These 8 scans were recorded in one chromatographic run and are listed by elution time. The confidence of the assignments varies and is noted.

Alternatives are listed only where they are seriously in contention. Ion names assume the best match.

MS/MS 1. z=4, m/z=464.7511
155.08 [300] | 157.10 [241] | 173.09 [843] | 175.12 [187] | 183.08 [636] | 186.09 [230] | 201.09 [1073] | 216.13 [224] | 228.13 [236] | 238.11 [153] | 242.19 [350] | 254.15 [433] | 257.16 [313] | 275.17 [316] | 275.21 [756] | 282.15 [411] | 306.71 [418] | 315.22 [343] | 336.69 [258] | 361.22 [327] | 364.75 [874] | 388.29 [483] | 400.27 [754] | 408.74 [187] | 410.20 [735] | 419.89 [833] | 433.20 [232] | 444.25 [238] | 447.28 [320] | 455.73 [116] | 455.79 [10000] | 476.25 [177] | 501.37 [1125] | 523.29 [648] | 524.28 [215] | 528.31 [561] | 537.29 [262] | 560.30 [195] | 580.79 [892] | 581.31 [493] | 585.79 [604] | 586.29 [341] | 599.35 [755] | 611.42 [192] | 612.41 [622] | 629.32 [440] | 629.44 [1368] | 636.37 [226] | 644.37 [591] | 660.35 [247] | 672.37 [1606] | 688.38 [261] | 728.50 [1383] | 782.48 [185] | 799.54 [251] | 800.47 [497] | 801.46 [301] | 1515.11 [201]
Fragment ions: 175.12 = y1; 361.22 = y3; 476.25 = y4; 672.37 = y6; 336.69 = y6 2+; 800.47 = y7; 444.25 = y8 2+; 537.29 = y10 2+; 580.79 = y11 2+; 629.32 = y12 2+; 419.89 = y12 3+; 242.19 = b2; 528.31 = b5; 599.35 = b6
Peptide candidates:
#1 KLQSAAPSADSKPVDVSR - secure
Probably mixed in: EAVQLLKK/2 at m/z 464.79, with 201.09 = b2; 275.21 = y2; 388.29 = y3; 501.37 = y4; 629.44 = y5; 782.48 = b7; 799.54 = y7

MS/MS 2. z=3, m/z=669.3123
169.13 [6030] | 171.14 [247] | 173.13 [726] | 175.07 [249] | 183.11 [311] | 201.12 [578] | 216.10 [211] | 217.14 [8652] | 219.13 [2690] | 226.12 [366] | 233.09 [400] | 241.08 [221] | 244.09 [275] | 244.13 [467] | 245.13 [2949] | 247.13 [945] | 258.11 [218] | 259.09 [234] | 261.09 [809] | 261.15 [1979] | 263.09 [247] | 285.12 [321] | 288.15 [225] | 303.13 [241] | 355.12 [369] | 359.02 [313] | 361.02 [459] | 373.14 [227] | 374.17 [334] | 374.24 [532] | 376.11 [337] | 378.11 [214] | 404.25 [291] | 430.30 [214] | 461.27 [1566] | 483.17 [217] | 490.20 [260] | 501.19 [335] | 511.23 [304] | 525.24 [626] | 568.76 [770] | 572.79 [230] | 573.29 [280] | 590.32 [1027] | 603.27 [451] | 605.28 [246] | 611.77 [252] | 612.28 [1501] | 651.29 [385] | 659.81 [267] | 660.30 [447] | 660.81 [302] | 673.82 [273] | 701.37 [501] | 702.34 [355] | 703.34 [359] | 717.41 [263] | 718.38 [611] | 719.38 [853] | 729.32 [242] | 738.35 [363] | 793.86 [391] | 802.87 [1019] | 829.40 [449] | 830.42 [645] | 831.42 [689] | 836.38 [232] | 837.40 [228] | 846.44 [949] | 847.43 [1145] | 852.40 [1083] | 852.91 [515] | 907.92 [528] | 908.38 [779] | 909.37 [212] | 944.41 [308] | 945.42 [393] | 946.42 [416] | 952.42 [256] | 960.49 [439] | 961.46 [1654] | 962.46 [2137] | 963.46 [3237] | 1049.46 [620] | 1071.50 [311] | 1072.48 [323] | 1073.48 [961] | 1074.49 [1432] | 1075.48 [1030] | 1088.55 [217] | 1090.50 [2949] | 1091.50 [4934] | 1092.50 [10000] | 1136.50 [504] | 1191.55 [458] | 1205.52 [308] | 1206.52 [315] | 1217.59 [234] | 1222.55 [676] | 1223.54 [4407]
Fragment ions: 404.25 = y3; 717.41 = y6; 960.49 = y8; 1088.55 = y9; 1217.59 = y10; 673.82 = y11 2+; 738.35 = y12 2+; 802.87 = y13 2+; 852.40 = y14 2+; 175.07 = b2; 303.13 = b3; 793.86 = y13-H2O 2+; 907.92 = y15-NH3 2+; 285.12 = b3-H2O
Peptide candidates:
#1 SSQVEEEEQNEAELKEK - probable
Probably mixed in: IMEDQQESLNK/2 at m/z 667.81, with 245.13 = b2; 261.15 = y2; 374.17 = b3; 374.24 = y3; 461.27 = y4; 961.46 = y8; 1090.50 = y9

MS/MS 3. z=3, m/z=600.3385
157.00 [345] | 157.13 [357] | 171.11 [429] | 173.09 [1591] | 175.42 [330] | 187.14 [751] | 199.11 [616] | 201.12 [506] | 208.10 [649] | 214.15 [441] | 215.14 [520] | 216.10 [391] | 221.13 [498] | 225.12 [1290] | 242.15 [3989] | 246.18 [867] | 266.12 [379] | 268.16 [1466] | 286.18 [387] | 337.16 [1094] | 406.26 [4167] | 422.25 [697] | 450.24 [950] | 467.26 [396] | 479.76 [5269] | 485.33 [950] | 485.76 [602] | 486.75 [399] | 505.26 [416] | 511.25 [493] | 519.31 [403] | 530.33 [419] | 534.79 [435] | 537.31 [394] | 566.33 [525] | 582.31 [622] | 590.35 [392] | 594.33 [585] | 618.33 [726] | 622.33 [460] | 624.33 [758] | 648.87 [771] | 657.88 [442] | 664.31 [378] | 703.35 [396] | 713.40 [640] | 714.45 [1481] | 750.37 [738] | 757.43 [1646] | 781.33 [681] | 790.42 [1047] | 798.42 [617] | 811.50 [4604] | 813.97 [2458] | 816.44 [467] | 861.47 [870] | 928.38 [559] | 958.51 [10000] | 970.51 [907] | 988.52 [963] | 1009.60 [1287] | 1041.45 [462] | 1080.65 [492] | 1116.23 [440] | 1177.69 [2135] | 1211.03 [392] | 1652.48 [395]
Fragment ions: 246.18 = y2; 530.33 = y5; 714.45 = y7; 811.50 = y8; 406.26 = y8 2+; 1009.60 = y10; 1080.65 = y11; 1177.69 = y12; 657.88 = y13 2+; 757.43 = y15 2+; 813.97 = y16 2+; 173.09 = b2; 286.18 = b3; 622.33 = b6; 790.42 = b8; 988.52 = b10; 648.87 = y13-H2O 2+; 713.40 = y14-NH3 2+; 268.16 = b3-H2O; 467.26 = b5-H2O; 970.51 = b10-H2O; 485.76 = b10-H2O 2+; 171.11 = int. AV; 187.14 = int. TL-CO; 199.11 = int. PT; 215.14 = int. TL; 266.12 = int. QH; 337.16 = int. AQH; 566.33 = int. PLANAV; 594.33 = int. PTPLAN
Peptide candidates:
#1 ATLAQHPAPTPLANAVVK - secure
Probably mixed in: LQPGDVAAISTK/2 at m/z 600.33, with 242.15 = b2; 511.25 = b5; 519.31 = y5; 590.35 = y6; 861.47 = y9; 958.51 = y10

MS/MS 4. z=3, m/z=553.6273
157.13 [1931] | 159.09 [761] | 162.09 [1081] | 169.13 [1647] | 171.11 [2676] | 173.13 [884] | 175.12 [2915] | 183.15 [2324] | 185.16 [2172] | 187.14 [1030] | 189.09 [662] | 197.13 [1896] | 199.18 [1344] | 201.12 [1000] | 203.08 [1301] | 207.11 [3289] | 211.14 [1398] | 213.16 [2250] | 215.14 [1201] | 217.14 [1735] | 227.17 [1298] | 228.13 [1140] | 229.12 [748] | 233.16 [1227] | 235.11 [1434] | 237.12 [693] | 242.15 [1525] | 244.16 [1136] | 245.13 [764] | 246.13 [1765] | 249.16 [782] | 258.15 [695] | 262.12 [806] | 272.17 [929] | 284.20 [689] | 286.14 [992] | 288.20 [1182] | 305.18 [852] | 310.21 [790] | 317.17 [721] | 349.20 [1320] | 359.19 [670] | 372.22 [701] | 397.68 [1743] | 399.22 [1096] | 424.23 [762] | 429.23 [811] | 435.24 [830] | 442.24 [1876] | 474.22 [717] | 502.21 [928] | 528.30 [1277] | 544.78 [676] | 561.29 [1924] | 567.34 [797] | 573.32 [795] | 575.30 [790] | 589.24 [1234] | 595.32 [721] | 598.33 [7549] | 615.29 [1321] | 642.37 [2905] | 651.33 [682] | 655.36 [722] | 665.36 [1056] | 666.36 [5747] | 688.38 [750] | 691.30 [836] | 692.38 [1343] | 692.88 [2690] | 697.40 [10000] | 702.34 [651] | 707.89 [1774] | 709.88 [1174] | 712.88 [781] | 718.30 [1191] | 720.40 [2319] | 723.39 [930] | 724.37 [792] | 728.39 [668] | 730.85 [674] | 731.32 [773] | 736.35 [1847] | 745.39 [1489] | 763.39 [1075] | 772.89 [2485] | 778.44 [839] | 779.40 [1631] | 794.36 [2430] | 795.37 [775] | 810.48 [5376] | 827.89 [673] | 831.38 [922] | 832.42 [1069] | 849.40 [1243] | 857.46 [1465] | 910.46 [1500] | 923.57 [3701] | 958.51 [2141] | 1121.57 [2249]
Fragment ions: 305.18 = y3; 442.24 = y4; 598.33 = y6; 697.40 = y7; 349.20 = y7 2+; 810.48 = y8; 923.57 = y9; 712.88 = y14 2+; 235.11 = b2; 849.40 = b8; 201.12 = y2-NH3; 424.23 = y4-H2O; 718.30 = b7-H2O; 831.38 = b8-H2O; 207.11 = a2; 284.20 = int. GLL; 286.14 = int. DGL; 399.22 = int. DGLL
Peptide candidates:
#1 FSDTDGLLIVGVHSAK - probable

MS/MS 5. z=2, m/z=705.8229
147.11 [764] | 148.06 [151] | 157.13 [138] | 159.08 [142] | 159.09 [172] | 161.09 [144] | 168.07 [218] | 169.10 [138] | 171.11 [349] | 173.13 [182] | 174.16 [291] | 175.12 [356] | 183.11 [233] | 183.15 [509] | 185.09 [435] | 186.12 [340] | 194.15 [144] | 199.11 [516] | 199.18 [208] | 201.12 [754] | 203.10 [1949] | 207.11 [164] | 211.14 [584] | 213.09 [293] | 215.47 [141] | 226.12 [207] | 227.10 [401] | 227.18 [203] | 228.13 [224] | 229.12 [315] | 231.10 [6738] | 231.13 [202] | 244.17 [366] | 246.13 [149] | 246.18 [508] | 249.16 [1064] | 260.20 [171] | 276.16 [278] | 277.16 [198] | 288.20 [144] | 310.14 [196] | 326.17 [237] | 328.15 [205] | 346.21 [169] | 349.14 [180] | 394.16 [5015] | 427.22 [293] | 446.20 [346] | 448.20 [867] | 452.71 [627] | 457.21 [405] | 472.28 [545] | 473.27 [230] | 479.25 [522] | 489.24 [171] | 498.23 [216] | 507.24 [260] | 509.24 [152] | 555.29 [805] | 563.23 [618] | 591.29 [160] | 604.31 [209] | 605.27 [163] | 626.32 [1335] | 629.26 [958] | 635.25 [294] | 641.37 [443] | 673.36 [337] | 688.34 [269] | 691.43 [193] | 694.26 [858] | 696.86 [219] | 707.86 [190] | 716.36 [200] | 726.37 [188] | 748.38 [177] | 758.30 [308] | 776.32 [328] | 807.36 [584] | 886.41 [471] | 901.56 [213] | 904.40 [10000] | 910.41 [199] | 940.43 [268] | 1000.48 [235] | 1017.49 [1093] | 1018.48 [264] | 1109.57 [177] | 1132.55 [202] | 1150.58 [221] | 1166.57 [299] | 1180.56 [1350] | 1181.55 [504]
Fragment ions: 147.11 = y1; 276.16 = y2; 448.20 = y4; 563.23 = y5; 694.26 = y6; 807.36 = y7; 904.40 = y8; 452.71 = y8 2+; 1017.49 = y9; 509.24 = y9 2+; 1180.56 = y10; 231.10 = b2; 394.16 = b3; 507.24 = b4; 886.41 = y8-H2O; 1000.48 = y9-NH3; 213.09 = b2-H2O; 489.24 = b4-H2O; 203.10 = a2; 479.25 = a4; 183.15 = int. IP-CO; 211.14 = int. IP; 249.16 = int. YI-CO; 277.16 = int. YI; 457.21 = int. PLMD; 629.26 = int. PLMDGD
Peptide candidates:
#1 TEYIPLMDGDEK - secure

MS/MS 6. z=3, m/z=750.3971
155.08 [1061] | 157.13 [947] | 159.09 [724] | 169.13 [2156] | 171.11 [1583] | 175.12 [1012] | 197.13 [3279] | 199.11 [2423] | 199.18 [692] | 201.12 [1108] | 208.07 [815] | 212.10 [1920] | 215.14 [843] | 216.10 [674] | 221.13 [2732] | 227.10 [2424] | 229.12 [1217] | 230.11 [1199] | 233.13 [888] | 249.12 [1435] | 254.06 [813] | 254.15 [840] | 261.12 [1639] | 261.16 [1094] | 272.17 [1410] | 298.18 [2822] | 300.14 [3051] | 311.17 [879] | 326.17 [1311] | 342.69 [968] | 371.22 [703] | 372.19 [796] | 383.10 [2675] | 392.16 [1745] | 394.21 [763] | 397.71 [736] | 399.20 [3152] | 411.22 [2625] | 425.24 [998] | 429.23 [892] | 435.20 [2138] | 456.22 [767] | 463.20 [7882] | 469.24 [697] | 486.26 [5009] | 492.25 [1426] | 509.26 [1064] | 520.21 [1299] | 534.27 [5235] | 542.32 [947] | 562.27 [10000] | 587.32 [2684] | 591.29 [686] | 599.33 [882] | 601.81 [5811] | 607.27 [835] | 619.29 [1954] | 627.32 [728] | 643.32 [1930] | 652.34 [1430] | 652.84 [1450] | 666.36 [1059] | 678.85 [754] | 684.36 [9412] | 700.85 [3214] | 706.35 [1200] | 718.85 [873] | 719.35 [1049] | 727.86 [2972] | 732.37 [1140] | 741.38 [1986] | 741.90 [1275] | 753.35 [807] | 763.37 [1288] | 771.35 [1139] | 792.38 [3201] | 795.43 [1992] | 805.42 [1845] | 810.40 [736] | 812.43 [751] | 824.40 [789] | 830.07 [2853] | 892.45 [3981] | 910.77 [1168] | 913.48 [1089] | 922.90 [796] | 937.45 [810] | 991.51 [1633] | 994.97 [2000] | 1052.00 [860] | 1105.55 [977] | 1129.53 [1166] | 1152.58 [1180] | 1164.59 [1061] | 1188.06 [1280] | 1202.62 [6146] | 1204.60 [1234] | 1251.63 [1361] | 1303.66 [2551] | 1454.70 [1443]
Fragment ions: 261.16 = y2; 486.26 = y4; 587.32 = y5; 684.36 = y6; 342.69 = y6 2+; 812.43 = y7; 913.48 = y8; 1129.53 = y10; 1454.70 = y13; 727.86 = y13 2+; 229.12 = b2; 429.23 = b4; 542.32 = b5; 599.33 = b6; 372.19 = y3-NH3; 469.24 = y4-NH3; 666.36 = y6-H2O; 397.71 = y7-H2O 2+; 718.85 = y13-H2O 2+; 719.35 = y13-NH3 2+; 411.22 = b4-H2O; 201.12 = a2; 254.15 = int. GPV; 326.17 = int. VPE; 425.24 = int. VPEV
Peptide candidates:
#1 LDVTLGPVPEVSETQPTPQNK - probable

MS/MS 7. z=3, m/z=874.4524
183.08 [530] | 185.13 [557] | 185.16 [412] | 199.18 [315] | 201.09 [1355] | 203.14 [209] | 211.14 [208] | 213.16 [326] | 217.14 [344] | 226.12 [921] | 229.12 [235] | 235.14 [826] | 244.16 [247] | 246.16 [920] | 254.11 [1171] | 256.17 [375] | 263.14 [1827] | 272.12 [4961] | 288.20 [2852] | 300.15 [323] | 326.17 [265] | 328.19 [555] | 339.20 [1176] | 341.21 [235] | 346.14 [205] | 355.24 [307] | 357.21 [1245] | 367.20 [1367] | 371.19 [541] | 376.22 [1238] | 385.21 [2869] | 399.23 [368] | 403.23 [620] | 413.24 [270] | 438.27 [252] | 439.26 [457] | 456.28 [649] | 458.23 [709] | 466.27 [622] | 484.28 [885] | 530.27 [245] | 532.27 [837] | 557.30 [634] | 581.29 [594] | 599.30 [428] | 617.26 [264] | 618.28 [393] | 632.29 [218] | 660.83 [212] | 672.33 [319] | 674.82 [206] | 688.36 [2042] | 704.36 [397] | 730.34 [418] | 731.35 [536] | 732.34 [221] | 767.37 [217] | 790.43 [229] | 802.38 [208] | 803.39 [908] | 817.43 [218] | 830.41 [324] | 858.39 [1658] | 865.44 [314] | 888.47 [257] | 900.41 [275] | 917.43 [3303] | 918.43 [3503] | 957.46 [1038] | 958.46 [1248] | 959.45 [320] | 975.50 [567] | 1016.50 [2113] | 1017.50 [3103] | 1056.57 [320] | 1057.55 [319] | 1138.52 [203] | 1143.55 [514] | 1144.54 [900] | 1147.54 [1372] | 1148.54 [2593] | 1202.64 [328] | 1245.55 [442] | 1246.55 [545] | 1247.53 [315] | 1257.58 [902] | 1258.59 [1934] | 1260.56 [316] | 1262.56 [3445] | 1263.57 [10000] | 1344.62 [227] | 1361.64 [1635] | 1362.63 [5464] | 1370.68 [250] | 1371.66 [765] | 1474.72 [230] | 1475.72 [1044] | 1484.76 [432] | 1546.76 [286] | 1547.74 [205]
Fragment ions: 288.20 = y2; 704.36 = y6; 817.43 = y7; 888.47 = y8; 975.50 = y9; 1202.64 = y11; 211.14 = b2; 1138.52 = b11; 674.82 = b13 2+; 767.37 = b15 2+; 399.23 = y3-H2O
Peptide candidates:
#1 IPGLEHSSMEGPIANLSALGTEELR - probable
Probably mixed in: EAALVDMVNDGVEDLR/2 at m/z 873.42, with 201.09 = b2; 272.12 = b3; 385.21 = b4; 403.23 = y3; 484.28 = b5; 532.27 = y4; 599.30 = b6; 688.36 = y6; 730.34 = b7; 803.39 = y7; 917.43 = y8; 1016.50 = y9; 1147.54 = y10; 1262.56 = y11; 1361.64 = y12; 1474.72 = y13

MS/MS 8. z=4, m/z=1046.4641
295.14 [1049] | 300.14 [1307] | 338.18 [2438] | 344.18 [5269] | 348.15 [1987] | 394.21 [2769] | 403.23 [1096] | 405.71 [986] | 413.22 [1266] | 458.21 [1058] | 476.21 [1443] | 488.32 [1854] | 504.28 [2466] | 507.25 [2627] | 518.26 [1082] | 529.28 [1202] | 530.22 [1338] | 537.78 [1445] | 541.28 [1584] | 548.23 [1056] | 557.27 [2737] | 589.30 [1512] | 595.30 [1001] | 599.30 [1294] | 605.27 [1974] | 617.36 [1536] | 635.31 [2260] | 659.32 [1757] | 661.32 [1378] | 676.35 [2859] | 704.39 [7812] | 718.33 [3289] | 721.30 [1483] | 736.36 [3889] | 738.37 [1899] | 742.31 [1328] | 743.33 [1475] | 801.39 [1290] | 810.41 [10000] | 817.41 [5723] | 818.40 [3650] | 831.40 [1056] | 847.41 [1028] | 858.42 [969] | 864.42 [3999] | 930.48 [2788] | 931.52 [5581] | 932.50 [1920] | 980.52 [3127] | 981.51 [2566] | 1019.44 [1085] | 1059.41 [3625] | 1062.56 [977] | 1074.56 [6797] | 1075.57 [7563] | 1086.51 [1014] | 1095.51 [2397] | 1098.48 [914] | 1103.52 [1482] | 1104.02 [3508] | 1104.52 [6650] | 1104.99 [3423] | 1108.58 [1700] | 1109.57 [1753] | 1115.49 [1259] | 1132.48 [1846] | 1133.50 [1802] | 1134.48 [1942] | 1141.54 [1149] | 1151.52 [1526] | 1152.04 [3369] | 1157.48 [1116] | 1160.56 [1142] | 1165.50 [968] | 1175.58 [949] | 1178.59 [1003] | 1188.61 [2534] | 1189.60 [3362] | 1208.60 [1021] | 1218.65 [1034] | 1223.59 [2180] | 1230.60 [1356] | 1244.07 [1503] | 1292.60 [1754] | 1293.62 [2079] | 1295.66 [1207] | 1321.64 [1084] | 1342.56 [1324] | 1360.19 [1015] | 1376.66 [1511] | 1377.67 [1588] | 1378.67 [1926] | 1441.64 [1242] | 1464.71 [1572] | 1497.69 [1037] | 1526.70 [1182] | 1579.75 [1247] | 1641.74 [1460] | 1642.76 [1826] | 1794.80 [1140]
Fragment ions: 488.32 = y4; 617.36 = y5; 704.39 = y6; 931.52 = y8; 1062.56 = y9; 589.30 = y10 2+; 1292.60 = y11; 1526.70 = y13; 1641.74 = y14; 742.31 = b7; 1165.50 = b21 2+; 1160.56 = y10-NH3; 1133.50 = y19-NH3 2+; 1497.69 = y26-NH3 2+
Peptide candidates:
#1 SRDNGPDGM[Oxidation]EPEGVIESNWNEIVDSFDDMNLSESLLR - uncertain
#2 SRDNGPDGMEPEGVIESNW[Oxidation]NEIVDSFDDMNLSESLLR - outside chance
#3 SRDNGPDGMEPEGVIESNWNEIVDSFDDM[Oxidation]NLSESLLR - outside chance
Probably mixed in: AFADALEVIPMALSENSGMNPIQTMTEVR/3 at m/z 1045.84, with 403.23 = y3; 476.21 = b5; 504.28 = y4; 635.31 = y5; 718.33 = b7; 736.36 = y6; 817.41 = b8; 864.42 = y7; 930.48 = b9; 1074.56 = y9; 1376.66 = y12

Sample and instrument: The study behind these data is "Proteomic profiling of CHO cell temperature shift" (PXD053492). Sample organism: Cricetulus griseus. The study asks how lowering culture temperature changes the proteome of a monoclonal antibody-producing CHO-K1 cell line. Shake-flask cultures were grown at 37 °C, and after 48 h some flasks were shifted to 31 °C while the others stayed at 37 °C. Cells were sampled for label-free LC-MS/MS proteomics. Cells were lysed in RIPA buffer with sonication, then digested with trypsin by semi-automated SP3. Peptides were separated by nano C18 reversed-phase LC with a 150 min gradient and analysed by Orbitrap DDA (top 20 HCD) in positive mode. Experimental condition: strain: CHO-K1 (monoclonal antibody producing); material: cells; medium: SFM-II; treatment: temperature shift to 31 °C. Digestion was done with trypsin. Instrument = Orbitrap Eclipse; fragmentation = HCD.